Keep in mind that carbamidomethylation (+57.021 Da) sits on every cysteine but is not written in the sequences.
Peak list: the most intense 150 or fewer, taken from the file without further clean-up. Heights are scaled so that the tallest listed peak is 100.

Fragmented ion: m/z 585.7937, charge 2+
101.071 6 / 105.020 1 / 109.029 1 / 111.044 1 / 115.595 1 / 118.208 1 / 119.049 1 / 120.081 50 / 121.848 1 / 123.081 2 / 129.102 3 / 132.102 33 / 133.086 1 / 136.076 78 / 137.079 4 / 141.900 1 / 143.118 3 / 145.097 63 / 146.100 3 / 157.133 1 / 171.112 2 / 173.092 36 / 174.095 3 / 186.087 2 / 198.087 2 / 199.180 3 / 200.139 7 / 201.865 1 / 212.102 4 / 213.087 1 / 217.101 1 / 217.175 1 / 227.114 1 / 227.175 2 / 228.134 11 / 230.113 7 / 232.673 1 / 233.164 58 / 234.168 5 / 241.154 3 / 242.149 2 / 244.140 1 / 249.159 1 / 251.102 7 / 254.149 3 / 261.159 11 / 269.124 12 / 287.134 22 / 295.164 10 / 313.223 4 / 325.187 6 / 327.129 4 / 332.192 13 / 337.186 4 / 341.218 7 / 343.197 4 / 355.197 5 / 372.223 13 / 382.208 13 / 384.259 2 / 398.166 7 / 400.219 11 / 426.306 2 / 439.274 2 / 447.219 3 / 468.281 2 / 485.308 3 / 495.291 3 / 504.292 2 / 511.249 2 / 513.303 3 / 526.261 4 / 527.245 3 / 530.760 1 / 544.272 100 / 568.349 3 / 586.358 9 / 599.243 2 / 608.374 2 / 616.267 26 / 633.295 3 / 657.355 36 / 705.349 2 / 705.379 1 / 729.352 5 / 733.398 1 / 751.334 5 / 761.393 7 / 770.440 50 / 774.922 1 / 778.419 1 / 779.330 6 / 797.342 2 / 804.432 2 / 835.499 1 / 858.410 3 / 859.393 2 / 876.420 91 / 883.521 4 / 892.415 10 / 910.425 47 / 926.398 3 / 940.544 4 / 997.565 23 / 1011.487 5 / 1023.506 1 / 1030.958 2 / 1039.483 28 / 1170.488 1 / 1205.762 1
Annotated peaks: 132.10 [y1], 295.16 [y2], 910.43 [y7], 1023.51 [y8], 261.16 [b2], 504.29 [b4], 761.39 [b6], 876.42 [b7], 1039.48 [b8], 892.42 [y7-18], 244.14 [b4-17^2], 858.41 [b7-18], 859.39 [b7-17], 233.16 [a2], 733.40 [a6], 1011.49 [a8], 101.07 [imm. Q], 120.08 [imm. F], 136.08 [imm. Y], 137.08 [imm. Y M+1], 234.17 [a2 M+1]
Best match: FISRQEDYI
ID confidence: 99%
PTMs: none | Monoisotopic mass: 1169.5717 Da | Precursor error: +1.0 ppm | Matched intensity: 41% | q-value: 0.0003 | Organism: Synechocystis sp. | Stretches of unproven order: S3-R4, Q5-E6

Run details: The sample was sourced from Synechocystis sp. PCC 6803. The sample: strain: PCC 6803; material: cells; genotype: wild type with plasmid pVZ322S expressing Slr1079-3xFLAG; treatment: bait: Slr1079-3xFLAG; time: 24 h after rhamnose induction; medium: CD medium (high-density cultivation); extract: anti-FLAG co-immunoprecipitation eluate. Enzyme: trypsin. Tandem mass spectra were obtained on Q Exactive HF. Charge deconvolution was applied to those fragments whose charge was readable.